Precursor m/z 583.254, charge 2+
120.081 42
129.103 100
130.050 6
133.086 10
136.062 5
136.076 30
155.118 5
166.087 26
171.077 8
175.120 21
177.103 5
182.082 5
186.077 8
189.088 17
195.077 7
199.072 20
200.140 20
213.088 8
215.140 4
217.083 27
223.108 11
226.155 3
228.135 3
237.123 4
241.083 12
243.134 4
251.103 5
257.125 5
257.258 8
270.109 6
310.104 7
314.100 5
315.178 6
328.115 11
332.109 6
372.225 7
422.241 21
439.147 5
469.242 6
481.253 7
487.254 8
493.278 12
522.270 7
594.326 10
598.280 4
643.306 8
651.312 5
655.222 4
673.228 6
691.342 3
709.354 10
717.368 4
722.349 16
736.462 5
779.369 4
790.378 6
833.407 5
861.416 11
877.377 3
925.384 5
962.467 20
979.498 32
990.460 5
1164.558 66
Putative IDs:
* [Gln->pyro-Glu]-QESEDTAKAGF: 99%
Elemental formula: C49H72N12O21
Bond coverage: 8 of 10
Protein match: Tyrosine-protein phosphatase non-receptor type 6 (PTPN6, P29350)
Position in protein: 234-244
Species: Homo sapiens
Annotated peaks: Imm-F (120.08), y1 (166.09), a2 (213.09), y2 (223.11), b2 (241.08), b3-H2O (310.10), internal SED-H2O (314.10), b3 (328.12), internal SED (332.11), internal TAKA (372.23), y4 (422.24), b4-H2O (439.15), y5 (493.28), y6 (594.33), b6-H2O (655.22), b6 (673.23), y7-H2O (691.34), y7 (709.35), b9-H2O (925.38)

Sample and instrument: Species: Homo sapiens. Sample details: material: lung tumor tissue; clinical group: non-small cell lung carcinoma; extract: MHC class I immunoprecipitation (W6/32), eluted peptides. No enzymatic digestion preceded the measurement of these peptides. Spectra were acquired on orbitrap.